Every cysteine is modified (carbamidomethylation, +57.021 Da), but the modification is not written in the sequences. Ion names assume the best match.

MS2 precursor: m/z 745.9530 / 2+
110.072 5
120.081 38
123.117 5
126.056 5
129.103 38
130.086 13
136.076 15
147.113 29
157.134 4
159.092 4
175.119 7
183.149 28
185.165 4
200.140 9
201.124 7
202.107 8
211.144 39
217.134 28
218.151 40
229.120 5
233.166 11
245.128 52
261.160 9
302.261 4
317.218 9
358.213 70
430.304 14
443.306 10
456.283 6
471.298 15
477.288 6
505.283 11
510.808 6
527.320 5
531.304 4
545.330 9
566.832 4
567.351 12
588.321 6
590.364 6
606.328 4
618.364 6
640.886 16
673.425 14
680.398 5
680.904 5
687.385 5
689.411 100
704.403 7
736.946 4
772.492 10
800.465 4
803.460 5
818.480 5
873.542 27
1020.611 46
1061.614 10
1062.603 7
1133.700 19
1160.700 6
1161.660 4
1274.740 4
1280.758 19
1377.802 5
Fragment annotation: 147.113 y1 +K, 218.151 y2 +A, 317.218 y3 +V, 430.304 y4 +L, 545.330 y5 +D, 673.425 y6 +K, 772.492 y7 +V, 873.542 y8 +T, 1020.611 y9 +F, 510.808 y9^2, 1133.700 y10 +L, 567.351 y10^2, 1280.758 y11 +F, 640.886 y11^2, 689.411 y12^2 +P, 211.144 b2 +IP, 358.213 b3 +F, 471.298 b4 +L, 618.364 b5 +F, 818.480 b7 +TV, 1061.614 b9 +KD, 531.304 b9^2, 129.103 y1-18, 130.086 y1-17, 200.140 y2-18, 201.124 y2-17, 527.320 y5-18, 680.904 y12-17^2, 800.465 b7-18, 183.149 a2, 736.946 precursor-18^2, 217.134 int(PF-28), 229.120 int(DL), 233.166 int(FL-28), 245.128 int(PF), 261.160 int(FL), 456.283 int(VKDL), 505.283 int(PFLF), 606.328 int(PFLFT), 120.081 immonium F
Likeliest peptide: IPFLFTVKDLVAK [0.99]
PTMs: none
Formula: C74H119N15O17
Monoisotopic mass: 1489.8908 Da
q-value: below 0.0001
Protein match: Manganese stabilising protein (PsbO, D8LG03)
Position in protein: 192-204
Neutral mass: 1489.891 Da

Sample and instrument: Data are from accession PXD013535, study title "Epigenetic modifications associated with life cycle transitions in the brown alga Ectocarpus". The biological source of the sample is Ectocarpus siliculosus. Sample conditions: strain: Ec32; material: histones from isolated nuclei; extract: acid-extracted histones, SDS-PAGE gel band, protease digest. Peptides were generated by digestion with trypsin. Instrument: Q Exactive HF-X (fragmentation by HCD).